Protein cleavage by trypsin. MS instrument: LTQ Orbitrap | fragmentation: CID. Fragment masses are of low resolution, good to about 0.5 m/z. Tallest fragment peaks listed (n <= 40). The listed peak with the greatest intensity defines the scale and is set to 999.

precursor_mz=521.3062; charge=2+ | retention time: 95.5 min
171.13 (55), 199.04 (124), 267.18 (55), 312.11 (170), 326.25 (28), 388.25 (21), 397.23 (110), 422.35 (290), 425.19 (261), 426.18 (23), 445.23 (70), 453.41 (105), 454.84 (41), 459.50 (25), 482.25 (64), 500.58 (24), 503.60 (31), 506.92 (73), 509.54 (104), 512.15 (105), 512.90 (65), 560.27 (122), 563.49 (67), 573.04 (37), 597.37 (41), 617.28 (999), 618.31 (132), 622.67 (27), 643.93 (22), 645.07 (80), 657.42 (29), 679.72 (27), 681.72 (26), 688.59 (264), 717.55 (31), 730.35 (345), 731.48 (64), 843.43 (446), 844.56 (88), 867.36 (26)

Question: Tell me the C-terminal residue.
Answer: Arginine, symbol R.

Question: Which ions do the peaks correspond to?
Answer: 388.25 is y3 +NVR | 445.23 is y4 +G | 560.27 is y5 +D | 617.28 is y6 +G | 730.35 is y7 +L | 843.43 is y8 +I | 422.35 is y8^2+ | 199.04 is b2 +VV | 312.11 is b3 +I | 425.19 is b4 +L | 482.25 is b5 +G | 597.37 is b6 +D | 867.36 is b9 +GNV | 171.13 is a2 | 397.23 is a4 | 512.15 is precursor-H2O^2+ | 426.18 is b4 13C | 618.31 is y6 13C | 731.48 is y7 13C | 844.56 is y8 13C

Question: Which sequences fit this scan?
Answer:
1. VVILGDGNVR	very strong

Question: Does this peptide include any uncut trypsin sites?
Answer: It has none.

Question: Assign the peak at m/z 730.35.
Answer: That peak, m/z 730.35, is y7: the last 7 residues (LGDGNVR), charge 1+.

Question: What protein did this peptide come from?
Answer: Isoflavone reductase (IFR, P52576, Pisum sativum), residues 187 to 196 (not unique: other genes encoding it, 1).

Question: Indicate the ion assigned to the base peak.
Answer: The ion y6 accounts for m/z 617.28: the last 6 residues (GDGNVR), charge 1+.